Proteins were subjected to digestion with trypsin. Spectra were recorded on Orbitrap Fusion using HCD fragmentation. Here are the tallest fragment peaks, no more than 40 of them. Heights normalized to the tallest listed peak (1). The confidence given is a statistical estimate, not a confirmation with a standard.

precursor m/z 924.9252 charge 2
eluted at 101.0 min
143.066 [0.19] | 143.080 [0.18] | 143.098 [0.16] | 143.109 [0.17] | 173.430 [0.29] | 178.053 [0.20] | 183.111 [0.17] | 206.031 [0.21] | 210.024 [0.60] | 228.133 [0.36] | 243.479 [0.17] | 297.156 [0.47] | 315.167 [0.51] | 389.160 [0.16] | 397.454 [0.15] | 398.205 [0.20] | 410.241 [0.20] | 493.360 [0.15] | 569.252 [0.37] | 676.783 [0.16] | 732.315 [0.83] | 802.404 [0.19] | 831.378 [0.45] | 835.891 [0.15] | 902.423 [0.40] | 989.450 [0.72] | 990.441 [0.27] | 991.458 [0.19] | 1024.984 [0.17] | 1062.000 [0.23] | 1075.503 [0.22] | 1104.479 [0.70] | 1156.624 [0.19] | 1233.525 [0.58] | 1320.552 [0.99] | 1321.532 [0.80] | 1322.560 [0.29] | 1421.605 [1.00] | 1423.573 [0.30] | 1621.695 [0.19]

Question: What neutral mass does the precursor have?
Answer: The value is 1847.836 Da, the product of (m/z − 1.00728) and 2.

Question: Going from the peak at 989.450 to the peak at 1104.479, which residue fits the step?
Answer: The step is 115.029; aspartate (D) has residue mass 115.027 and matches it.

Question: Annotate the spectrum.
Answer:
y4 569.25
y5 732.32
y6 831.38
y7 902.42
y8 989.45
y9 1104.48
y10 1233.53
y11 1320.55
y12 1421.61
b3 315.17
y3-NH3 389.16
b2-H2O 183.11
b3-H2O 297.16
b4-H2O 410.24
internal NL 228.13

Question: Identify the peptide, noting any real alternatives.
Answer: {"LSNLTSEDSAVYYC(cam)AR": "good"}

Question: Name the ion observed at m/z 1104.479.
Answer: m/z 1104.479 is y9: the last 9 residues (DSAVYYCAR), charge 1+.

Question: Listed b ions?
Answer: b3.